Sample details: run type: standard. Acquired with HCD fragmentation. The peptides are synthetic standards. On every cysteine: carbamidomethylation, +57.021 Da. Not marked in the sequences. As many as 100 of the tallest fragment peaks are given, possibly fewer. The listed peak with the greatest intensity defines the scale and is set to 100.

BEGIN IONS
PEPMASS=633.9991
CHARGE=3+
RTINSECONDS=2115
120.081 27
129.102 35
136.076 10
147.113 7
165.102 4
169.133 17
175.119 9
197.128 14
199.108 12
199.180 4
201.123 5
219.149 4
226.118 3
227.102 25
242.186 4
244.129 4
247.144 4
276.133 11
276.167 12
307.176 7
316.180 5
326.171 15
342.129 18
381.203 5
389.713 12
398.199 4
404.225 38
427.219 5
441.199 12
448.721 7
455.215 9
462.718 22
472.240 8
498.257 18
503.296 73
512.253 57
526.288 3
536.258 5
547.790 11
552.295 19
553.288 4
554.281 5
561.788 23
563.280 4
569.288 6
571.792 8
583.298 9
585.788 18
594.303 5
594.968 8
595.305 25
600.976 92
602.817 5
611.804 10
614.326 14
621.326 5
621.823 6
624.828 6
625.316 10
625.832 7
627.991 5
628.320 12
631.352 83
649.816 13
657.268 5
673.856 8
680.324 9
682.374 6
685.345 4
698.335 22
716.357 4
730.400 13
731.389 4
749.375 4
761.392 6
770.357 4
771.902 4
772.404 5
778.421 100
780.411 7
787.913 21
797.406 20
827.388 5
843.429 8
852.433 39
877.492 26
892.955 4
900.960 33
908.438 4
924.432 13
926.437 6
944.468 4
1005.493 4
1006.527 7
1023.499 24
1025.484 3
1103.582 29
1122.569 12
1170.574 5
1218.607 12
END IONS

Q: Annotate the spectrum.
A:
Imm-F 120.081
a2 169.133
y1 175.119
b2 197.128
PE-28 internal 199.108
VF-28 internal 219.149
PE internal 227.102
LK internal 242.186
KD internal 244.129
VF internal 247.144
FQ internal 276.133
y2 276.167
y5-18^2+ 307.176
y5^2+ 316.180
b3 326.171
PED internal 342.129
y6-17^2+ 381.203
y6^2+ 389.713
y3 404.225
b4 441.199
PEDL internal 455.215
DLKD internal 472.240
y4 503.296
b9^2+ 512.253
a5 526.288
y9^2+ 552.295
b5 554.281
b10^2+ 561.788
y15^3+ 600.976
y5-17 614.326
p-18^3+ 627.991
p-17^3+ 628.320
y5 631.352
y11^2+ 673.856
b6 682.374
PEDLKD internal 698.335
y12^2+ 730.400
y6-17 761.392
y6 778.421
y13^2+ 787.913
b7 797.406
y14-18^2+ 843.429
y14^2+ 852.433
y7 877.492
y15^2+ 900.960
b9-18 1005.493
y8 1006.527
b9 1023.499
y9 1103.582
b10 1122.569
y10 1218.607

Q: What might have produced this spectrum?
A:
* VPEDLKDPEVFQVQTR (confidence 0.99)